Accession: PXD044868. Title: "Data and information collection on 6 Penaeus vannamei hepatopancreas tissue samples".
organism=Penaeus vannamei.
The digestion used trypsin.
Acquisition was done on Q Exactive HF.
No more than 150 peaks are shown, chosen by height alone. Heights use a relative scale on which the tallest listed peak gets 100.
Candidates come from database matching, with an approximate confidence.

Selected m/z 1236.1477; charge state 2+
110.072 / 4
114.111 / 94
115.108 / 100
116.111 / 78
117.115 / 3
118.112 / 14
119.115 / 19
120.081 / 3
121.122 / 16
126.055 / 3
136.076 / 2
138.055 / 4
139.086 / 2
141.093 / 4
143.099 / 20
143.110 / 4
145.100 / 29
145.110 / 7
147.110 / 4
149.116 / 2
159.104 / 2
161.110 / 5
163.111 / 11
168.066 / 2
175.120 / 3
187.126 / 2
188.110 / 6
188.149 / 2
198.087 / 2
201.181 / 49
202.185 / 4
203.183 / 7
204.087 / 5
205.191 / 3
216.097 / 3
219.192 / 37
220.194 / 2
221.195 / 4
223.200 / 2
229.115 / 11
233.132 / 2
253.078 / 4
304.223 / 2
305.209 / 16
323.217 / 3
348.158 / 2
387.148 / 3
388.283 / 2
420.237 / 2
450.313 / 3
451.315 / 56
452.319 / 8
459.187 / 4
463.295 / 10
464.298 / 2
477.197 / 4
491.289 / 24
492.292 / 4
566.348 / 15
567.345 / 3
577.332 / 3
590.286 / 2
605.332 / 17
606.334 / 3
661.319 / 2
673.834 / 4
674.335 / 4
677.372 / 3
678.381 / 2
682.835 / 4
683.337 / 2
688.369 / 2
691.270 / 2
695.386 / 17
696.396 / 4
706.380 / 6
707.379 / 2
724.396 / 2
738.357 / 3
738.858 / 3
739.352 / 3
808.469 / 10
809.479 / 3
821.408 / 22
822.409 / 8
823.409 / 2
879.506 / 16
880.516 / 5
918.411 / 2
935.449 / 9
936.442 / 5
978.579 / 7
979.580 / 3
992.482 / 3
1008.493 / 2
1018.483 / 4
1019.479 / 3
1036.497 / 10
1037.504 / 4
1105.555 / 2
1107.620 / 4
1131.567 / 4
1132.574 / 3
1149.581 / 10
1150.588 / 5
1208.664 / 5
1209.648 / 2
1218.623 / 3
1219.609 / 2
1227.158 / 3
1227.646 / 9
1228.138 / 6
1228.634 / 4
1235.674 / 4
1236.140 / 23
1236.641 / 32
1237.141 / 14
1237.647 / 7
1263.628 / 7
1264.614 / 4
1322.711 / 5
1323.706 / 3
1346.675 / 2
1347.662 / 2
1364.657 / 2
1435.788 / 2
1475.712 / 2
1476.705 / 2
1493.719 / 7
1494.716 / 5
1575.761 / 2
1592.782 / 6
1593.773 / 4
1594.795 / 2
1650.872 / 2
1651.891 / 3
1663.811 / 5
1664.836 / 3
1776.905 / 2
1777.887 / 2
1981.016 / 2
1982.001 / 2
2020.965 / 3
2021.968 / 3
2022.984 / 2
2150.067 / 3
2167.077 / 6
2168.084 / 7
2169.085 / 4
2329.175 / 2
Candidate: [iTRAQ8plex]-WNTDNTLNTEVAIEDK[iTRAQ8plex]
Reliability: confident, 99%
Mods: an iTRAQ 8-plex tag on the N-terminus and an iTRAQ 8-plex tag on K16; Molecular formula: C93[13C]14H171N27[15N]2O37; Share of listed intensity explained: 68%; Bond coverage: 15 of 15; Observed mass: 2470.281 Da
Identified fragments:
- y1, 451.315
- y2, 566.348
- y3, 695.386
- y4, 808.469
- y5, 879.506
- y6, 978.579
- y7, 1107.620
- y8, 1208.664
- y9, 1322.711
- y10, 1435.788
- y12, 1650.872
- y15, 1981.016
- b1, 491.289
- b2, 605.332
- b3, 706.380
- b4, 821.408
- b5, 935.449
- b6, 1036.497
- b7, 1149.581
- b8, 1263.628
- b9, 1364.657
- b10, 1493.719
- b11, 1592.782
- b12, 1663.811
- b13, 1776.905
- b15, 2020.965
- y3-H2O, 677.372
- b3-H2O, 688.369
- b5-NH3, 918.411
- b6-H2O, 1018.483
- b7-H2O, 1131.567
- b9-H2O, 1346.675
- b9-NH3, 1347.662
- b10-H2O, 1475.712
- b10-NH3, 1476.705
- b11-NH3, 1575.761
- a1, 463.295
- a2, 577.332
- precursor-NH3++, 1227.646
- precursor++, 1236.140
- int. NT-H2O, 198.087
- int. NT, 216.097
- intact tag, 305.209
- reporter ion, 114.111
- reporter ion, 115.108
- reporter ion, 116.111
- reporter ion, 117.115
- reporter ion, 118.112
- reporter ion, 119.115
- reporter ion, 121.122
- y1 M+1, 452.319
- a1 M+1, 464.298
- b1 M+1, 492.292
- b2 M+1, 606.334
- y3-H2O M+1, 678.381
- b3 M+1, 707.379
- y4 M+1, 809.479
- b4 M+1, 822.409
- b4 M+2, 823.409
- y5 M+1, 880.516
- y6 M+1, 979.580
- b6-H2O M+1, 1019.479
- b6 M+1, 1037.504
- b7-H2O M+1, 1132.574
- b7 M+1, 1150.588
- precursor-NH3++ M+1, 1228.138
- precursor-NH3++ M+2, 1228.634
- precursor++ M+1, 1236.641
- precursor++ M+2, 1237.141
- precursor++ M+3, 1237.647
- y9 M+1, 1323.706
- b10 M+1, 1494.716
- b11 M+1, 1593.773
- b15 M+1, 2021.968
- b15 M+2, 2022.984